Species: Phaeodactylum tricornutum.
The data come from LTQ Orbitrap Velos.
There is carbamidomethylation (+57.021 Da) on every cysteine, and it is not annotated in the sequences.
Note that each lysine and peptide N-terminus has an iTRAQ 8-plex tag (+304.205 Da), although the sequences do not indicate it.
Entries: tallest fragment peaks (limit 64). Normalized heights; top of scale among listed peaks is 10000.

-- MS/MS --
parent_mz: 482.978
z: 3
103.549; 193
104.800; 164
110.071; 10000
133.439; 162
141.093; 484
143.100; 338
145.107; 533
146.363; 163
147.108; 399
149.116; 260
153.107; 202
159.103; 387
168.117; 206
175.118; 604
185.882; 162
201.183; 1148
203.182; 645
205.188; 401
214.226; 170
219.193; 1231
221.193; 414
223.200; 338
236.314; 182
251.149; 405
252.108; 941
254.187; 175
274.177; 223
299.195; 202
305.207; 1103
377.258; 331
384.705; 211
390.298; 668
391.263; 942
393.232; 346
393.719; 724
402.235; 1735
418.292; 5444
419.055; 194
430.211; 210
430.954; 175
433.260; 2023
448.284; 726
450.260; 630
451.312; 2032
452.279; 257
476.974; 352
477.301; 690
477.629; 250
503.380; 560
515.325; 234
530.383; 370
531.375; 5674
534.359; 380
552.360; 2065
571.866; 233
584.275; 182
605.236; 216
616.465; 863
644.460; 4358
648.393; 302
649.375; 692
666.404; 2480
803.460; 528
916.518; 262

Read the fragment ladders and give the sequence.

A neutral mass of 1445.912 Da follows from the precursor at m/z 482.978 with charge 3+.

y series | from C-terminus | start H2O + H+ (19.018):
y1 451.312: +432.294 = K(+304.21)
y2 552.360: +101.048 = T
y3 666.404: +114.044 = N
y4 803.460: +137.056 = H
From the final y ion to the full peptide (MH+): 643.46 = an unread stretch

Reading the b ions from the N-terminus, with a proton (1.007) as the start:
b1 418.292: +417.285 = L/I with the terminal +304.21
b2 531.375: +113.083 = L/I
b3 644.460: +113.085 = L/I

Matched peptide: ILLHNTK. Calculated mass: 1445.918 Da. Telling L from I takes more than these masses.

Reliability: firm, 99%
Fragment ions:
451.312 y1
552.360 y2
666.404 y3
803.460 y4
402.235 y4²⁺
418.292 b1
531.375 b2
644.460 b3
391.263 b4²⁺
448.284 b5²⁺
534.359 y2-H2O
648.393 y3-H2O
649.375 y3-NH3
393.232 y4-H2O²⁺
393.719 y4-NH3²⁺
450.260 y5-NH3²⁺
390.298 a1
503.380 a2
616.465 a3
476.974 p-H2O³⁺
477.301 p-NH3³⁺
251.149 int. LH
252.108 int. HN
110.071 immonium H
305.207 intact tag
477.629 p-NH3³⁺ isotope